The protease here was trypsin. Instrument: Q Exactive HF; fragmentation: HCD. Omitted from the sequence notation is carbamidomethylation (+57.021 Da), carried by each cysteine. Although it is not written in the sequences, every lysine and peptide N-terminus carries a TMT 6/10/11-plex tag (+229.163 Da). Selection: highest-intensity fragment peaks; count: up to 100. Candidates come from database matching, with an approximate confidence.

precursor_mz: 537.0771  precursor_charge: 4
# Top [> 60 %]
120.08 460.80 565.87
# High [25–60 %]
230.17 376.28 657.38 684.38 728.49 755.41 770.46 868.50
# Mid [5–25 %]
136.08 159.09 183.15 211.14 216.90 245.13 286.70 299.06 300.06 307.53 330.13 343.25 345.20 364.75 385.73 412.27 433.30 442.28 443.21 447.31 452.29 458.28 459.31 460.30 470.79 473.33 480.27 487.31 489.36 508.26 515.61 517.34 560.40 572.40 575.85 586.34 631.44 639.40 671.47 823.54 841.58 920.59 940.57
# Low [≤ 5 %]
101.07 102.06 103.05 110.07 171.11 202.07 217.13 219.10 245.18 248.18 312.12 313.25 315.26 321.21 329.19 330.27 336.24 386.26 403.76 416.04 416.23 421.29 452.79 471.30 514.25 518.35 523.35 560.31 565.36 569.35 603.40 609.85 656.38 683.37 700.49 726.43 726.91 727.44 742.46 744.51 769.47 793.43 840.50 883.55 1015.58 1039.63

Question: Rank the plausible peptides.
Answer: LPEDAIFPLPPPRPK (0.99)

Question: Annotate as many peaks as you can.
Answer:
y1 376.28
y2 473.33
y5 823.54
y5^2+ 412.27
y6 920.59
y6^2+ 460.80
y6^3+ 307.53
y7^2+ 517.34
y8^2+ 565.87
y9^2+ 639.40
b1 343.25
b3 569.35
b4 684.38
b5 755.41
b6 868.50
b7 1015.58
y5-NH3^2+ 403.76
y6-NH3^2+ 452.29
a1 315.26
a4 656.38
a6 840.50
int. PL-CO 183.15
int. PL 211.14
int. FP-CO 217.13
int. FP 245.13
int. IFPL 471.30
immonium E 102.06
immonium F 120.08
intact tag 230.17

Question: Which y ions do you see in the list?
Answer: y1, y2, y5, y6, y7, y8 and y9.

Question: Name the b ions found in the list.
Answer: b1, b3, b4, b5, b6 and b7.

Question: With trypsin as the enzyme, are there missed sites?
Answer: Missed cleavages: none.